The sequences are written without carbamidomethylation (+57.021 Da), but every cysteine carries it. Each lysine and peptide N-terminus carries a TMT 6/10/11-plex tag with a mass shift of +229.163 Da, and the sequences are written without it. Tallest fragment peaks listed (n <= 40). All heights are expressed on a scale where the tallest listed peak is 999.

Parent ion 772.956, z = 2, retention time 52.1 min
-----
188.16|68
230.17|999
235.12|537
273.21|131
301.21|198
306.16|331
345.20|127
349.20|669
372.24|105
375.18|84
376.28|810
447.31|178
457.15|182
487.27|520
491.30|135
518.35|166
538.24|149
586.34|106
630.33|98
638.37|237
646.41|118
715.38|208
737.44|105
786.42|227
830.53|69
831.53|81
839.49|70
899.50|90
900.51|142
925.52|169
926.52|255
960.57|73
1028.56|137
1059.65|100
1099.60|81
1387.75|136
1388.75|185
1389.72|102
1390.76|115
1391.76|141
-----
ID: AADVEALQAAK
Conf.: very high, 99%
Alternatives: nothing close
Modifications: only the fixed ones; Chemical formula: C62[13C]8H119N15[15N]2O21; Monoisotopic mass: 1543.8976 Da; Explained intensity: 47%; Backbone bonds with an ion: 10 of 10; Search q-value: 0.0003; Neutral mass: 1543.897 Da; Cleavage: one end was not made by the enzyme; Residues whose order the peaks leave open: none
Peak labels:
-----
188.16|68 (?)
230.17|999 (whole tag)
235.12|537 (?)
273.21|131 (a1)
301.21|198 (b1)
306.16|331 (?)
345.20|127 (?)
349.20|669 (?)
372.24|105 (b2)
375.18|84 (?)
376.28|810 (y1)
447.31|178 (y2)
457.15|182 (?)
487.27|520 (b3)
491.30|135 (?)
518.35|166 (y3)
538.24|149 (?)
586.34|106 (b4)
630.33|98 (?)
638.37|237 (?)
646.41|118 (y4)
715.38|208 (b5)
737.44|105 (?)
786.42|227 (b6)
830.53|69 (y6)
831.53|81 (?)
839.49|70 (?)
899.50|90 (b7)
900.51|142 (?)
925.52|169 (?)
926.52|255 (?)
960.57|73 (?)
1028.56|137 (?)
1059.65|100 (?)
1099.60|81 (?)
1387.75|136 (?)
1388.75|185 (?)
1389.72|102 (?)
1390.76|115 (?)
1391.76|141 (?)
-----

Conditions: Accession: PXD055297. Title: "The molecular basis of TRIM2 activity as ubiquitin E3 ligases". The study covers Homo sapiens and Mus musculus. For digestion, trypsin was used. Peptide fragmentation: HCD.